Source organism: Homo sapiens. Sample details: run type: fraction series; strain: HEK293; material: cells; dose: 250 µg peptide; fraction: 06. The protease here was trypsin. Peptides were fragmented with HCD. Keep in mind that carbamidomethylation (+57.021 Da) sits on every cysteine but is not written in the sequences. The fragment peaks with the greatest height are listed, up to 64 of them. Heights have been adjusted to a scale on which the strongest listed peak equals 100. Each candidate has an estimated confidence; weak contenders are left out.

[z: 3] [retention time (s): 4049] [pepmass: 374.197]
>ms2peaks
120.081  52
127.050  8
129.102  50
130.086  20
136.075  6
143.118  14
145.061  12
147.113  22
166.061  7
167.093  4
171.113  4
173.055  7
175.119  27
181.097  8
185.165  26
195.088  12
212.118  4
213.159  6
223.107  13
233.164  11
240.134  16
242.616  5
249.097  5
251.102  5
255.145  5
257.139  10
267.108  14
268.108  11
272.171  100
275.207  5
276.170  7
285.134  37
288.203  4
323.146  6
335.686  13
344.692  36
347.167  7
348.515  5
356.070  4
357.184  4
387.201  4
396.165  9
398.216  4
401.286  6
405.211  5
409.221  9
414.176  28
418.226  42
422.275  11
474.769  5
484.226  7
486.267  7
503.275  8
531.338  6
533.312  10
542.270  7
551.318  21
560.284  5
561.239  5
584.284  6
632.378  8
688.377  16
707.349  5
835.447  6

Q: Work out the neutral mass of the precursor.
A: 1119.569 Da, from (m/z − 1.00728) × 3.

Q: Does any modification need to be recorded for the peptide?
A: None to report.

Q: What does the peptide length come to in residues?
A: Residue count: 9.

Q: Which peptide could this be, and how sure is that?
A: DGLFHEFKK, 99%

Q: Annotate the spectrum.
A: 120.08 imm F | 129.10 y1-H2O | 130.09 y1-NH3 | 145.06 a2 | 147.11 y1 | 173.06 b2 | 275.21 y2 | 335.69 y5-H2O++ | 344.69 y5++ | 387.20 int(EFK-H2O) | 396.17 int(FHE-H2O) | 398.22 int(LFH) | 405.21 int(EFK) | 409.22 y6-H2O++ | 414.18 int(FHE) | 418.23 y6++ | 422.28 y3 | 474.77 y7++ | 503.28 y8++ | 533.31 y4-H2O | 542.27 int(HEFK) | 551.32 y4 | 688.38 y5 | 835.45 y6

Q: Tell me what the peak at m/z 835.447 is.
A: mz=835.447; ion=y6; description=the last 6 residues (FHEFKK), charge 1+

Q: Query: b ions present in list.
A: b2.